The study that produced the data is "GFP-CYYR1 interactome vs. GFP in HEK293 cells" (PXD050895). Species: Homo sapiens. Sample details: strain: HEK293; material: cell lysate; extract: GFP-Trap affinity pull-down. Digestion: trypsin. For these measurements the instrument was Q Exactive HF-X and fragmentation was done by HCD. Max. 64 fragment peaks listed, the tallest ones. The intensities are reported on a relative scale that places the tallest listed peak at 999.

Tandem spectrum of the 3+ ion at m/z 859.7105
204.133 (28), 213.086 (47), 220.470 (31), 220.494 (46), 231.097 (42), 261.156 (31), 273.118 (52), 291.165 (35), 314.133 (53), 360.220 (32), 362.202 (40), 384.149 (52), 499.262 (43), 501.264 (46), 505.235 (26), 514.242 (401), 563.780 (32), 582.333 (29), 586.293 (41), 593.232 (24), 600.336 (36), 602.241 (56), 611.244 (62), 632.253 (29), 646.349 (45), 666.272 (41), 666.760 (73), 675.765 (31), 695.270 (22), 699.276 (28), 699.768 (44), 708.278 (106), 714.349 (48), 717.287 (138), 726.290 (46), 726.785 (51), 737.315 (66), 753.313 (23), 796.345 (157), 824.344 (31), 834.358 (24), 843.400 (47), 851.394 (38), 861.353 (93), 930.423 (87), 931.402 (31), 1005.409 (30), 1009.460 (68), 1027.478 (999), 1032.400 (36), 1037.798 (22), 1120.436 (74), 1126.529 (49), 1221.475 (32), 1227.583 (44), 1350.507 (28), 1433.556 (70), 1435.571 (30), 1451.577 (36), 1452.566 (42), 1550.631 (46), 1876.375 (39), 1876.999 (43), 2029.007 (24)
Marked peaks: {"1027.478": "y10", "514.242": "y10++", "717.287": "b14-H2O++", "930.423": "y9", "1120.436": "b11", "666.760": "b13-H2O++", "1433.556": "b14-H2O", "1009.460": "y10-H2O", "611.244": "b12++", "602.241": "b12-H2O++", "314.133": "int(PSE)", "273.118": "b3", "384.149": "b4-H2O", "1126.529": "y11", "714.349": "y7", "843.400": "y8", "213.086": "int(TE-H2O)", "1550.631": "b15", "726.290": "b14++", "1227.583": "y12", "499.262": "y5", "231.097": "int(TE)", "586.293": "y6", "362.202": "y4", "1451.577": "b14", "291.165": "y3", "1221.475": "b12", "563.780": "y11++", "824.344": "b16++", "675.765": "b13++", "1005.409": "b10", "204.133": "y2", "1350.507": "b13", "505.235": "y10-H2O++"}
Peptide: GNTESKTDGDDTETVPSEQSHASGK, probability 99%
Chemical formula: C101H161N31O48
Precursor mass error: -0.5 ppm
Matched intensity: 70%
Backbone bonds with an ion: 15 of 24
Taxon: Homo sapiens
Observed mass: 2576.110 Da
Order taken from the database: G1-T3, E4-D10, G24-K25